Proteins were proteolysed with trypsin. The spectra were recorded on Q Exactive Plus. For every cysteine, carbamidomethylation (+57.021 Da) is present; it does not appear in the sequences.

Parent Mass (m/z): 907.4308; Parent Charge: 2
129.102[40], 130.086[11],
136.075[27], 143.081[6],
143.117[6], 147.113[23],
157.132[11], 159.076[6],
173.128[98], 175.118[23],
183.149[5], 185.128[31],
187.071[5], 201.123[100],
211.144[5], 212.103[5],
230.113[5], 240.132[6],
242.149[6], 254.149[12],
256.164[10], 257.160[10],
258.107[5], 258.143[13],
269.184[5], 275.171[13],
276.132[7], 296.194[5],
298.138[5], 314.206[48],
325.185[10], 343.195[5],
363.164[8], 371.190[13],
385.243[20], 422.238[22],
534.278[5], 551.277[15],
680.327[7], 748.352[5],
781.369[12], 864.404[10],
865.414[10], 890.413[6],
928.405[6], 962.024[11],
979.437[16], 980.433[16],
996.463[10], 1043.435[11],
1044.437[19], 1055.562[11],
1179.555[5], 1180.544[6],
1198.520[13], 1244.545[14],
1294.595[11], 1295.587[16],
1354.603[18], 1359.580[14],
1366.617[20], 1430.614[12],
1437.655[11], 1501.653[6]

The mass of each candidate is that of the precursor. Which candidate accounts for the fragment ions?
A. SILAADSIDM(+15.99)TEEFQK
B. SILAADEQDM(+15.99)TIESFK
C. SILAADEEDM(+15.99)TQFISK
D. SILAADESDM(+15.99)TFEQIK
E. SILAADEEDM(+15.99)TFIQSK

Best fit: A

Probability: 99%
Fragment annotation: 129.102 [y1-H2O], 130.086 [y1-NH3], 143.081 [int(AA)], 147.113 [y1], 157.132 [int(LA-CO)], 159.076 [int(AD-CO)], 173.128 [a2], 185.128 [int(LA)], 187.071 [int(AD)], 201.123 [b2], 256.164 [int(LAA)], 257.160 [y2-H2O], 258.107 [int(AAD)], 258.143 [y2-NH3], 275.171 [y2], 276.132 [int(FQ)], 296.194 [b3-H2O], 314.206 [b3], 371.190 [int(LAAD)], 385.243 [b4], 422.238 [y3], 551.277 [y4], 680.327 [y5], 781.369 [y6], 864.404 [y7-CH4SO], 865.414 [y7-CH4SO 13C], 928.405 [y7], 979.437 [y8-CH4SO], 980.433 [y8-CH4SO 13C], 1043.435 [y8], 1179.555 [y10-CH4SO]